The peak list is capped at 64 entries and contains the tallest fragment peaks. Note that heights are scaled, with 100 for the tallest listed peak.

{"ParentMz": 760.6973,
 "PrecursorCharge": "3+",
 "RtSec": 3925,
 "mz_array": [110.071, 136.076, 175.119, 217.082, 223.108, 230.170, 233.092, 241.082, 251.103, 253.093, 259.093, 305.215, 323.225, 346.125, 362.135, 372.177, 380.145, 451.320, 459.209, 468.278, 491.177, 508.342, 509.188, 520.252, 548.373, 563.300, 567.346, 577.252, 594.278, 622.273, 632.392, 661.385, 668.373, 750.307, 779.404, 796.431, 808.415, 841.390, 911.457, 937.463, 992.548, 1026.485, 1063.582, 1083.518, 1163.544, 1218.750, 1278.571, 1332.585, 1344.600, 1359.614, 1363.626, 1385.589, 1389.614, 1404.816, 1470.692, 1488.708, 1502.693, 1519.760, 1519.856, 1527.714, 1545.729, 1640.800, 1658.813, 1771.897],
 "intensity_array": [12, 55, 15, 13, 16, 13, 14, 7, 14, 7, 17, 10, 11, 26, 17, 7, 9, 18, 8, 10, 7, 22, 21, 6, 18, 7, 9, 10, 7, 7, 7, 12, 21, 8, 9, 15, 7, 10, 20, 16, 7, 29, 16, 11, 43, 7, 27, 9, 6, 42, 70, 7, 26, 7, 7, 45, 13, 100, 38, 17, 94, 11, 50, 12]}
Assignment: YSEEILGPLDHDDQC[Carbamidomethyl]GK[TMTpro]
Assignment confidence: 0.99
Mods: carbamidomethylation on C15 and a TMTpro tag on K17
Cleavages seen: 14 of 16
Precursor neutral mass: 2279.070 Da
Residues whose order the peaks leave open: Y1-S2, P8-L9
Fragment ions: {"y1": 451.320, "y2": 508.342, "y3": 668.373, "y4": 796.431, "y5": 911.457, "y6": 1026.485, "y7": 1163.544, "y8": 1278.571, "y10": 1488.708, "y11": 1545.729, "y12": 1658.813, "y13": 1771.897, "b2": 251.103, "b3": 380.145, "b4": 509.188, "b5": 622.273, "y4-NH3": 779.404, "y10-H2O": 1470.692, "y11-H2O": 1527.714, "y12-H2O": 1640.800, "b2-H2O": 233.092, "b3-H2O": 362.135, "b4-H2O": 491.177, "a2": 223.108, "a5": 594.278, "internal SE": 217.082, "internal EE-H2O": 241.082, "internal DH": 253.093, "internal EE": 259.093, "internal SEE": 346.125, "internal EEI": 372.177, "internal SEEI": 459.209, "imm. H": 110.071, "imm. Y": 136.076, "cleaved tag": 305.215}

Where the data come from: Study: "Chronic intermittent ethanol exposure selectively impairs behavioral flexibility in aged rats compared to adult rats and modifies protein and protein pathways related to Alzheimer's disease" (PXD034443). The sample material stems from Rattus norvegicus. Sample conditions: material: hippocampus; time: young adult (8 weeks old at start); tmt mix: ethanol gavage and water gavage rats; fraction: 5. Protease for the digest: trypsin. Source instrument: Q Exactive HF.